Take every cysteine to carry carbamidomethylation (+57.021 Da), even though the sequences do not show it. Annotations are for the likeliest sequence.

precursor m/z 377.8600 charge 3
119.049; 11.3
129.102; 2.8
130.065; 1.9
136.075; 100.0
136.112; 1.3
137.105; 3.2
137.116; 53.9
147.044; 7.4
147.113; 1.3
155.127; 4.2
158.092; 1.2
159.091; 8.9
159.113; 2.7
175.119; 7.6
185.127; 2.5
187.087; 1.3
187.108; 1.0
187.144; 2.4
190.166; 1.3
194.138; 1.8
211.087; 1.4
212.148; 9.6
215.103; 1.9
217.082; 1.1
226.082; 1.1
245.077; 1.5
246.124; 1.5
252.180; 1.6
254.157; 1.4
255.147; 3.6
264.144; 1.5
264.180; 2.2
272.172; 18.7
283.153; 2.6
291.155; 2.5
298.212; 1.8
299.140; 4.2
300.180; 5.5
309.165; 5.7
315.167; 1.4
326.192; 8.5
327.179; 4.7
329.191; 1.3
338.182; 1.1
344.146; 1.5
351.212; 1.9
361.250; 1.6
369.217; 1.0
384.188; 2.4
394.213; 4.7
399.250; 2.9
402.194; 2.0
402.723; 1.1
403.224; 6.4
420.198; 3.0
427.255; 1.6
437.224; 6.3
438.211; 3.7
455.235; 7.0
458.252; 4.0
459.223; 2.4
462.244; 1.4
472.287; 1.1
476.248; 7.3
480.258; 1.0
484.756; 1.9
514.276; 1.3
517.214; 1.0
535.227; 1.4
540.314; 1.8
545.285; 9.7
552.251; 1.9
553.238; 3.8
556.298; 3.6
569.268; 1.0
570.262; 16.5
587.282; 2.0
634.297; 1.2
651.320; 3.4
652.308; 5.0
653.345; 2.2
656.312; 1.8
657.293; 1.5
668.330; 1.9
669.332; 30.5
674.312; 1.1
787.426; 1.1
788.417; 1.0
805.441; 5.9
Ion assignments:
ion	m/z
immonium Y	136.075
y1-H2O	137.116
y1	155.127
int(VD-CO)	187.108
y2-H2O	194.138
y2	212.148
int(VD)	215.103
int(DE-CO)	217.082
int(DE)	245.077
a2	299.140
int(YK(+8))	300.180
y3-NH3	309.165
y3	326.192
int(VDE)	344.146
int(K(+8)VD)	351.212
int(YK(+8)V)	399.250
y7^2+	403.224
y4-H2O	437.224
y4-NH3	438.211
y4	455.235
y8-NH3^2+	476.248
int(K(+8)VDE)	480.258
y8^2+	484.756
int(YK(+8)VD)	514.276
b4-NH3	545.285
y5-H2O	552.251
y5-NH3	553.238
y5	570.262
y6-H2O	651.320
y6-NH3	652.308
y6	669.332
y7-H2O	787.426
y7-NH3	788.417
y7	805.441
Putative peptide: YYK(+8)VDENGK(+8) [0.99]
Share of listed intensity explained: 68% | Bond coverage: 8 of 8 | Source protein: Ubiquitin-ribosomal protein eS31 fusion protein (RPS27A, P62979) | Observed mass: 1130.558 Da | Stretches of unproven order: none

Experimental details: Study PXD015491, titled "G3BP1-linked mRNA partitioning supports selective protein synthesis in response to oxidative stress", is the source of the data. Origin (species): Homo sapiens. The study asks how the stress granule nucleator G3BP1 partitions mRNAs and proteins under arsenite-induced oxidative stress in prostate cancer PC-3 cells. For proteomics, APEX proximity labelling compared heavy SILAC cells expressing APEX-G3BP1 with light SILAC cells expressing empty APEX vector, with or without arsenite. Biotinylated proteins were pulled down with streptavidin and the light and heavy samples were mixed per run. The sample: strain: PC-3; material: cells; extract: streptavidin pull-down of APEX-biotinylated proteins; silac mix: light empty-vector APEX control and heavy APEX-G3BP1. Digested with trypsin. MS instrument: Orbitrap Fusion Lumos | fragmentation: HCD.